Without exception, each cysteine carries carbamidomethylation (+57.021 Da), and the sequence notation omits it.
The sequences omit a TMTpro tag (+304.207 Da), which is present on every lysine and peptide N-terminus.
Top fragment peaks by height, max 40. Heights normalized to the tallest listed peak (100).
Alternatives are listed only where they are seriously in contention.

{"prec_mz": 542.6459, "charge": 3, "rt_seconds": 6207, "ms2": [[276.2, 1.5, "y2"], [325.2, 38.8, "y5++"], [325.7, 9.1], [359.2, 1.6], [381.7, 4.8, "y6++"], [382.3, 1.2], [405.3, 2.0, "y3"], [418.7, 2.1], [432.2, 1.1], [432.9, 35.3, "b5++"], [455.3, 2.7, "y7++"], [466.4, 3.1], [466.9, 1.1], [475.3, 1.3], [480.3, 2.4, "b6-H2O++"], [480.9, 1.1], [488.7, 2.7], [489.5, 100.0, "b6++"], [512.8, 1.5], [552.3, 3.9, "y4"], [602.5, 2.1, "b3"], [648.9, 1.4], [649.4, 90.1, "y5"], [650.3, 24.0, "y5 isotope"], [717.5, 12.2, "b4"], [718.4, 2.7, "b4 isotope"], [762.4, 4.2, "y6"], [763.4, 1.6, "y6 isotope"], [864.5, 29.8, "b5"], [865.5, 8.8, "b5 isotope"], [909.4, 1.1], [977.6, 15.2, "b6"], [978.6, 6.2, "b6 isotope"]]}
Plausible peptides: {"LALDFLPFETR": "very high, 99%"}
Mods: only the fixed ones; Chemical formula: C71[13C]7H121N15[15N]2O20; Monoisotopic mass: 1624.9149 Da; Backbone bonds with an ion: 7 of 10; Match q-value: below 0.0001; Residues whose order the peaks leave open: L1-L3, T10-R11

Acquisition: Material from Streptomyces formicae was analysed. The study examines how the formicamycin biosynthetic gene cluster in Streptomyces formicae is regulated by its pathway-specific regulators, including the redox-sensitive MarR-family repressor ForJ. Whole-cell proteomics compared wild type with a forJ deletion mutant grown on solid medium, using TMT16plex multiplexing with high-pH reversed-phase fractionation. Sample details: material: whole-cell biomass; medium: SFM agar; time: 5 days growth. Proteins were cut into peptides with trypsin. Spectra were acquired by CID fragmentation; the instrument was Orbitrap Eclipse. The fragment scans are low resolution (about ±0.5 m/z).